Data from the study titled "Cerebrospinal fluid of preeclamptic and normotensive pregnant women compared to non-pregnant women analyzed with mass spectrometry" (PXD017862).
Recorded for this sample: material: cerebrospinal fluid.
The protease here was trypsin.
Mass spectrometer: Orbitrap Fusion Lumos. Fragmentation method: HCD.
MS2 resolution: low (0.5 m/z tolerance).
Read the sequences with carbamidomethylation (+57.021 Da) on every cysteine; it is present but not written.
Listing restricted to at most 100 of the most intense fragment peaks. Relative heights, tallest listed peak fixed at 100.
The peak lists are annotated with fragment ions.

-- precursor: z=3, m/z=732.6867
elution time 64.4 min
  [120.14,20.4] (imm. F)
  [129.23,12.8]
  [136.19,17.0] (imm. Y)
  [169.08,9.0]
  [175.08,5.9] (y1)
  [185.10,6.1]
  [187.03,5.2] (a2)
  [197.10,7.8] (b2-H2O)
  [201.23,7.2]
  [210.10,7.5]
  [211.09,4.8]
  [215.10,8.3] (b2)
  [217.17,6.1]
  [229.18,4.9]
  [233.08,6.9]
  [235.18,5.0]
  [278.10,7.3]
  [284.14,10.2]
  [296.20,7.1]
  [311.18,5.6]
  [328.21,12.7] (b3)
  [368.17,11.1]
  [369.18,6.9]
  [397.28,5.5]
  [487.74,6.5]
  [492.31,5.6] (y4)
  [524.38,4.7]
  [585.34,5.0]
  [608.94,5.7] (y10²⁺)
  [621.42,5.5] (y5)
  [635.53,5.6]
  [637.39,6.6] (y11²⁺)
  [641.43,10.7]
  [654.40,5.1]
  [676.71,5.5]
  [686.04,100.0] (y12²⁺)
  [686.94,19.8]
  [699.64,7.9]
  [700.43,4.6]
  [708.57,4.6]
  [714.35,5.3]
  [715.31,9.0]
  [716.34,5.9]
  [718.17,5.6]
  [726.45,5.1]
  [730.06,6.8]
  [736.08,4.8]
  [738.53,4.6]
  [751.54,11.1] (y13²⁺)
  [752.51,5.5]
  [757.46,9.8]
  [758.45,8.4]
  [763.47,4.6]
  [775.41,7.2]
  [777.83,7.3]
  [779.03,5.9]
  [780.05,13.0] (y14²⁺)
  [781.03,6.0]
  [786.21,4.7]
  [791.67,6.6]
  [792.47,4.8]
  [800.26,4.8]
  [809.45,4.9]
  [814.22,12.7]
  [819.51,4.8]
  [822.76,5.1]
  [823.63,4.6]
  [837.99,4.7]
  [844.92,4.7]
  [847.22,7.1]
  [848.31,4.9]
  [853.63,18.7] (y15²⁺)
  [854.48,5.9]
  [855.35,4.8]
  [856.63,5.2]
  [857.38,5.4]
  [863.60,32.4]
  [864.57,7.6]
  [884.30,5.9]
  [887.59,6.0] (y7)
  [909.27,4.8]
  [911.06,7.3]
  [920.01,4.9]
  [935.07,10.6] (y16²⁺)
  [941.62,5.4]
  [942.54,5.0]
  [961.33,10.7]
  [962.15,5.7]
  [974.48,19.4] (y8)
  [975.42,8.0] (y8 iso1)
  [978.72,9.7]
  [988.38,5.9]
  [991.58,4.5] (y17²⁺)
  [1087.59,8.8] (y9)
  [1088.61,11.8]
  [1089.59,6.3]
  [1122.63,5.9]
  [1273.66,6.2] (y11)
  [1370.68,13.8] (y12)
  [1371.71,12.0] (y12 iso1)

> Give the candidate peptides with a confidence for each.
VDIYFGMPGEISEHEGFLR
Confidence: 99%
Other contenders: none found

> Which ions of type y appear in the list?
y1, y4, y5, y7, y8, y9, y10, y11, y12, y13, y14, y15, y16 and y17.